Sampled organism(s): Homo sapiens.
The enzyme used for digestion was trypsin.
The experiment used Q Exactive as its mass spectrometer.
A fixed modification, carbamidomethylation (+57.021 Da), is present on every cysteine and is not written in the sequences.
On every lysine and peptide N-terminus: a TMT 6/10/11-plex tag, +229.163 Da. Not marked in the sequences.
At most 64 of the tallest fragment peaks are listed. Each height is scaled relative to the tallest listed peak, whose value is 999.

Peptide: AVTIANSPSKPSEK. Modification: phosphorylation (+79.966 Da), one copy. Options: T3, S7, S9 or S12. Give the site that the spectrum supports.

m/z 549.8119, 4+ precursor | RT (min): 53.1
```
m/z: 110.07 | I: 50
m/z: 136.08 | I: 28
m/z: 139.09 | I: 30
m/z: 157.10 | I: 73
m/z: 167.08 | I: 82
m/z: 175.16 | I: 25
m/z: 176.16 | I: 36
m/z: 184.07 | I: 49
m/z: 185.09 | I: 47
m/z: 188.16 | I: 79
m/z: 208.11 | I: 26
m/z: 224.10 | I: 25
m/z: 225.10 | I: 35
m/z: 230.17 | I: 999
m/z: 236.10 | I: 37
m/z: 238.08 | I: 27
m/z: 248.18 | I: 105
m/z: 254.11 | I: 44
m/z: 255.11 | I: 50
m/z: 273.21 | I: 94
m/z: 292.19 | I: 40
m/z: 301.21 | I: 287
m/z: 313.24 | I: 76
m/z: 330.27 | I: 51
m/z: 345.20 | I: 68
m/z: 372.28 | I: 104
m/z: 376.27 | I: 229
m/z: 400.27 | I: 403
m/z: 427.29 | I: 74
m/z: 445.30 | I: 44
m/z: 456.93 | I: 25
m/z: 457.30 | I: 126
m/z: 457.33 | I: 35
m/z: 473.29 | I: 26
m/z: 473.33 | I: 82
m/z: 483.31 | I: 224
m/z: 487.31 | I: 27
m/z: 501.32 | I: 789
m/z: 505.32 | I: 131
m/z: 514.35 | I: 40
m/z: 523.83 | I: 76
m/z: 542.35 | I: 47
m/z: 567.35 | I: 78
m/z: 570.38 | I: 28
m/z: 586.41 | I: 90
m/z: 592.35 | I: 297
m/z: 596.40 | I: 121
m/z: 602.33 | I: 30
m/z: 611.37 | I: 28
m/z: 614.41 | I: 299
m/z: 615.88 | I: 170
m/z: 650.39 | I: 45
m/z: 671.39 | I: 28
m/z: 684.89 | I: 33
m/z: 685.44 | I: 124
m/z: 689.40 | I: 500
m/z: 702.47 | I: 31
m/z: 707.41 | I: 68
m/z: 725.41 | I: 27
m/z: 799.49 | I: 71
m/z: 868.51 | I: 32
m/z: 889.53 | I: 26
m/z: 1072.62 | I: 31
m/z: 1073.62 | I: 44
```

The ion evidence from y6^2+ at 567.35 and y7^2+ at 615.88 matches a modified S7 and not a modification on S9. The evidence from b3 at 501.32, b4 at 614.41 and b5 at 685.44 fits S7 and not T3. On the basis of y3 at 592.35, y7^2+ at 615.88 and y4 at 689.40, the site that fits is S7, not S12. The modified residue is S7: AVTIANS[+79.9663]PSKPSEK.

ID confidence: secure, 99%
Matched peaks:
157.10: int PS-CO
167.08: int PS-H2O
185.09: int PS
230.17: intact tag
273.21: a1
301.21: b1
345.20: y4^2+
372.28: a2
376.27: y1
400.27: b2
427.29: int SK-H2O
445.30: int SK
473.33: a3
483.31: b3-H2O
487.31: y2-H2O
501.32: b3
505.32: y2
523.83: y5^2+
542.35: int PSK
567.35: y6^2+
586.41: a4
592.35: y3
596.40: b4-H2O
614.41: b4
615.88: y7^2+
650.39: y8-H3PO4^2+
671.39: y4-H2O
685.44: b5
689.40: y4
707.41: y9-H3PO4^2+
799.49: b6
868.51: b7-H3PO4